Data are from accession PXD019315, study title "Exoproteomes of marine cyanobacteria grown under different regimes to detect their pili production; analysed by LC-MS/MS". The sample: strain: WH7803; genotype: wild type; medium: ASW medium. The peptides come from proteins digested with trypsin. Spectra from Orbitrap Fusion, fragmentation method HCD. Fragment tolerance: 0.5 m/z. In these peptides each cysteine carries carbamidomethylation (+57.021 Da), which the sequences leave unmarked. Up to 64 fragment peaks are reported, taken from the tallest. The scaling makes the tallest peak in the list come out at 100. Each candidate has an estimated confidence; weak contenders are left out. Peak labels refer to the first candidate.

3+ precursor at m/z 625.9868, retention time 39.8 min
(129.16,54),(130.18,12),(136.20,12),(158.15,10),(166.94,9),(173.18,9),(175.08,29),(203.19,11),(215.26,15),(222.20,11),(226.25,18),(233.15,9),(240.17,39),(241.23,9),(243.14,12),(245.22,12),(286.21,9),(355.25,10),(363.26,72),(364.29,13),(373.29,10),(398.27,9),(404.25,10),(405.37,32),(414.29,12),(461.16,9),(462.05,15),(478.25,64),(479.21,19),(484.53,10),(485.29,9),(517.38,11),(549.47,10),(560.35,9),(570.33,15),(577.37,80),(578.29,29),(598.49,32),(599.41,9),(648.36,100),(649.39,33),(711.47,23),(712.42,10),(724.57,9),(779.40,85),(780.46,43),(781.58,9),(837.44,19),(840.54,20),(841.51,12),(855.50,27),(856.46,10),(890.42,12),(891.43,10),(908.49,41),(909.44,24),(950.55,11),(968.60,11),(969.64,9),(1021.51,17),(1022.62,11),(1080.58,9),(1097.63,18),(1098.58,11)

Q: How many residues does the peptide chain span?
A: 17 residues long.

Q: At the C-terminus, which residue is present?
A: Arginine [R].

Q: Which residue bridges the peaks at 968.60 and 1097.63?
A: A residue mass of 129.04, that of glutamate (E), matches the observed gap of 129.03.

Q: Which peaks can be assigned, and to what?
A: 175.08: y1 +R; 363.26: y3 +TS; 478.25: y4 +D; 577.37: y5 +V; 648.36: y6 +A; 779.40: y7 +M; 908.49: y8 +E; 1021.51: y9 +L; 355.25: b3 +EKP; 855.50: b8; 968.60: b9 +L; 1097.63: b10 +E; 549.47: b10++; 158.15: y1-NH3; 560.35: y5-NH3; 837.44: b8-H2O; 950.55: b9-H2O; 364.29: y3 isotope; 479.21: y4 isotope; 578.29: y5 isotope; 649.39: y6 isotope; 780.46: y7 isotope; 856.46: b8 isotope; 909.44: y8 isotope; 1022.62: y9 isotope; 1098.58: b10 isotope

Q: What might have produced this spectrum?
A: {"EKPKGDSLLEMAVDTSR": "near certain"}

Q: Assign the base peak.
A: mz=648.36; ion=y6; description=the last 6 residues (AVDTSR), charge 1+

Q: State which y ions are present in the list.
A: y1, y3, y4, y5, y6, y7, y8 and y9.

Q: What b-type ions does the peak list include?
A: b3, b8, b9 and b10.